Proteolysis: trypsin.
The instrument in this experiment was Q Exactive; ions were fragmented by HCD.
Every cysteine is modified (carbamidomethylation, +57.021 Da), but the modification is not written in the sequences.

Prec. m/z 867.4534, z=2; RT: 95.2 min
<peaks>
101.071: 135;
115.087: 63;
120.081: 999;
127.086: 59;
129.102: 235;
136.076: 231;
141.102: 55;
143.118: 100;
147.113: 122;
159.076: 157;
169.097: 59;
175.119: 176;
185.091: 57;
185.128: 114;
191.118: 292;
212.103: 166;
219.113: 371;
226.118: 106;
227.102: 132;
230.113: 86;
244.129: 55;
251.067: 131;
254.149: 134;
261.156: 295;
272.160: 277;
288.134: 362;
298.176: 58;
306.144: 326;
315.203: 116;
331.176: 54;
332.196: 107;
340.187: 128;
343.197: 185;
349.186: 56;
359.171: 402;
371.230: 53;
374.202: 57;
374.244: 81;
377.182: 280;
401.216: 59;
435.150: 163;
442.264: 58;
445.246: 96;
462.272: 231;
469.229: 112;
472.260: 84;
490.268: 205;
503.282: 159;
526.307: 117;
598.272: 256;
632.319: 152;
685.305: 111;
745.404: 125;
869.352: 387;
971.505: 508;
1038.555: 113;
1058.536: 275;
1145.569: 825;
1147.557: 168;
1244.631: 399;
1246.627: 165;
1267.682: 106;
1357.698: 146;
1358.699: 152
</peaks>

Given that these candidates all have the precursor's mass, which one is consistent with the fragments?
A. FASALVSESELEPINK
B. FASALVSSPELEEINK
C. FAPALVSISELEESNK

Choice B, FASALVSSPELEEINK. Tally of matched b and y ions: 11 for A, 14 for B and 3 for C.

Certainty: confident, 99%
Fragment annotation:
* 120.08 = Imm-F
* 129.10 = y1-H2O+
* 147.11 = y1+
* 159.08 = internal AS
* 185.09 = internal SP
* 185.13 = internal AL
* 191.12 = a2+
* 212.10 = internal ASA-H2O
* 219.11 = b2+
* 227.10 = internal PE
* 230.11 = internal ASA
* 244.13 = y2-NH3+
* 254.15 = internal SAL-H2O
* 261.16 = y2+
* 272.16 = internal SAL
* 288.13 = b3-H2O+
* 306.14 = b3+
* 340.19 = internal PEL
* 343.20 = internal ASAL
* 349.19 = a4+
* 359.17 = b4-H2O+
* 371.23 = internal SALV
* 374.24 = y3+
* 377.18 = b4+
* 462.27 = a5+
* 469.23 = internal PELE
* 472.26 = b5-H2O+
* 490.27 = b5+
* 503.28 = y4+
* 598.27 = internal PELEE
* 632.32 = y5+
* 745.40 = y6+
* 971.51 = y8+
* 1058.54 = y9+
* 1145.57 = y10+
* 1244.63 = y11+